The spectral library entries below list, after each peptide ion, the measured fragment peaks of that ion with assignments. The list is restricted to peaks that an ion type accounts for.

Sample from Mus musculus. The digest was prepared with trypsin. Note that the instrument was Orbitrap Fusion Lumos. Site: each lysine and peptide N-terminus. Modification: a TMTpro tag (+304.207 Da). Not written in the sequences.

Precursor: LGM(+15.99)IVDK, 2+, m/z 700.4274
305.214 = 48.3 = intact tag
390.303 = 32.2 = a(1)
418.298 = 77.5 = b(1)
451.319 = 100.0 = y(1)
475.319 = 24.7 = b(2)
558.356 = 31.2 = b(3)-CH4SO
566.346 = 53.4 = y(2)
622.354 = 22.5 = b(3)
665.415 = 48.1 = y(3)
671.439 = 33.7 = b(4)-CH4SO
707.441 = 6.2 = a(4)
735.438 = 16.0 = b(4)
770.508 = 27.5 = b(5)-CH4SO
778.497 = 22.2 = y(4)
834.505 = 14.1 = b(5)
861.534 = 10.6 = y(5)-CH4SO
885.535 = 49.8 = b(6)-CH4SO
918.556 = 51.3 = y(6)-CH4SO
949.535 = 16.7 = b(6)
982.554 = 14.4 = y(6)
How sure: firm, 99%

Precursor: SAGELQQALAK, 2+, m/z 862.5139
305.214 = 52.2 = intact tag
392.246 = 47.0 = b(1)
451.319 = 100.0 = y(1)
463.284 = 25.2 = b(2)
522.358 = 89.6 = y(2)
635.443 = 37.3 = y(3)
649.348 = 89.2 = b(4)
706.478 = 60.0 = y(4)
762.432 = 65.7 = b(5)
834.533 = 29.1 = y(5)
890.490 = 77.7 = b(6)
1018.545 = 61.3 = b(7)
1089.583 = 78.5 = b(8)
1202.670 = 28.5 = b(9)
1273.700 = 36.2 = b(10)
How sure: firm, 99%

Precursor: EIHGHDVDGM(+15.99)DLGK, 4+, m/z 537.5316
110.071 = 3.9 = Imm-H
263.069 = 1.7 = internal-M(+15.99)D
305.213 = 4.2 = intact tag
310.114 = 1.7 = internal-GHD
320.090 = 2.4 = internal-DGM(+15.99)
434.256 = 9.7 = b(1)
435.117 = 1.5 = internal-DGM(+15.99)D
451.319 = 15.6 = y(1)
508.340 = 100.0 = y(2)
519.344 = 1.3 = a(2)
547.339 = 7.1 = b(2)
621.424 = 4.4 = y(3)
656.403 = 2.1 = a(3)
684.397 = 9.0 = b(3)
736.450 = 2.8 = y(4)
850.483 = 6.0 = a(5)
878.477 = 5.9 = b(5)
993.505 = 26.9 = b(6)
1064.579 = 5.8 = a(7)
1092.573 = 9.5 = b(7)
1189.590 = 1.5 = b(8)-H2O
1207.599 = 21.6 = b(8)
1236.626 = 1.2 = a(9)
1246.611 = 4.9 = b(9)-H2O
1264.621 = 42.8 = b(9)
1347.658 = 4.3 = b(10)-CH4SO
1411.655 = 6.6 = b(10)
1462.683 = 16.0 = b(11)-CH4SO
1508.671 = 3.5 = b(11)-H2O
1526.680 = 27.2 = b(11)
How sure: firm, 99%